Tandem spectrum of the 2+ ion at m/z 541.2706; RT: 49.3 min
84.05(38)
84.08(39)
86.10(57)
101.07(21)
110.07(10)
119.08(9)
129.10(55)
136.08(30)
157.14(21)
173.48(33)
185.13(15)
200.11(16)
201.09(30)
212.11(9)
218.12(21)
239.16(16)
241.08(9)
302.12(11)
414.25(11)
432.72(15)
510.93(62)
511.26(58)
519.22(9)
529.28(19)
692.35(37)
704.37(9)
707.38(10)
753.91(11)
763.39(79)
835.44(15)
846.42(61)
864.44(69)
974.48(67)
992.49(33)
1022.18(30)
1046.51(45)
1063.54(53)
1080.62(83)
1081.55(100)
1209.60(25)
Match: KVWDYATQA, probability 99%
Molecular formula: C50H72N12O15
Precursor error: +2.4 ppm
Cleavages seen: 6 of 8
Species: Homo sapiens
Stretches of unproven order: K1-W3
Fragment ions:
- p, 1081.55
- b6, 763.39
- b7, 864.44
- b8-H2O, 974.48
- b7-H2O, 846.42
- imm. K-NH3, 84.08
- imm. Q-NH3, 84.05
- b5, 692.35
- b8, 992.49
- y2-NH3, 201.09
- imm. Y, 136.08
- y2, 218.12
- imm. Q, 101.07
- b4, 529.28
- y2-H2O, 200.11
- b7(2+), 432.72
- b3, 414.25

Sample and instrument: Sample origin: Homo sapiens. The sample: run type: fraction series; strain: SK-N-MC expressing HLA-A*02:01; material: cells; health: Ewing sarcoma; treatment: untreated; extract: HLA class I peptides (bb7.2 immunoprecipitation); fraction: 6. The peptides were analyzed without enzymatic digestion. Instrument: Orbitrap Fusion.